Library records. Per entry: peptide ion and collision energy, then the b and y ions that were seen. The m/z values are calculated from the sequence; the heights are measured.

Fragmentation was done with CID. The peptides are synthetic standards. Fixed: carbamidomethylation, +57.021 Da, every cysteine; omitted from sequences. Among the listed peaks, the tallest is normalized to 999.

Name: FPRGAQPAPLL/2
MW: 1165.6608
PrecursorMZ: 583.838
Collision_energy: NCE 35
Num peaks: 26
245.128 29 b2
245.186 29 y2
265.148 1 b5(2+)
329.177 1 b6(2+)
342.239 581 y3
377.703 10 b7(2+)
401.230 11 b3
413.222 88 b8(2+)
413.276 88 y4
458.251 2 b4
461.748 154 b9(2+)
461.777 154 y9(2+)
510.303 297 y10(2+)
510.329 297 y5
518.290 511 b10(2+)
529.288 29 b5
638.387 14 y6
657.347 337 b6
709.424 1 y7
754.399 19 b7
766.446 8 y8
825.437 999 b8
922.489 9 b9
922.547 9 y9
1019.600 1 y10
1035.573 10 b10

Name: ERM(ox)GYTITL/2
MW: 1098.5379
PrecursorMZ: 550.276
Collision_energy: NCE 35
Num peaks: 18
233.150 583 y2
286.151 15 b2
327.139 1 b5(2+)
346.234 46 y3
377.663 8 b6(2+)
433.186 12 b3
434.205 79 b7(2+)
447.281 66 y4
484.729 999 b8(2+)
490.208 11 b4
610.345 10 y5
653.271 131 b5
667.366 5 y6
754.319 104 b6
814.401 18 y7
867.403 856 b7
968.451 67 b8
970.503 2 y8

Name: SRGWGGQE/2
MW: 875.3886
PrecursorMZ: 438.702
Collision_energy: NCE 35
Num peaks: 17
148.060 340 y1
244.124 150 b4(2+)
244.140 150 b2
276.119 78 y2
301.146 39 b6(2+)
301.162 39 b3
333.140 67 y3
365.175 444 b7(2+)
390.162 223 y4
395.186 9 y7(2+)
487.241 517 b4
544.263 243 b5
576.241 16 y5
601.284 236 b6
633.263 150 y6
729.343 999 b7
789.364 1 y7

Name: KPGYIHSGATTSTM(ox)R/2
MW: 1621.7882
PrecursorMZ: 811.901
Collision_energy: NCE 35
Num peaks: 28
283.176 20 b3
420.698 16 y8(2+)
420.722 16 b8(2+)
423.202 62 y3
446.240 166 b4
510.234 53 y4
532.743 96 y10(2+)
559.324 367 b5
600.804 63 b12(2+)
696.383 312 b6
699.328 971 y13(2+)
712.329 201 y6
747.854 999 y14(2+)
783.367 211 y7
783.415 211 b7
840.388 291 y8
840.436 291 b8
911.473 138 b9
927.420 285 y9
1012.521 51 b10
1064.479 435 y10
1113.569 88 b11
1177.563 262 y11
1200.601 16 b12
1301.648 34 b13
1340.626 105 y12
1397.648 316 y13
1448.684 69 b14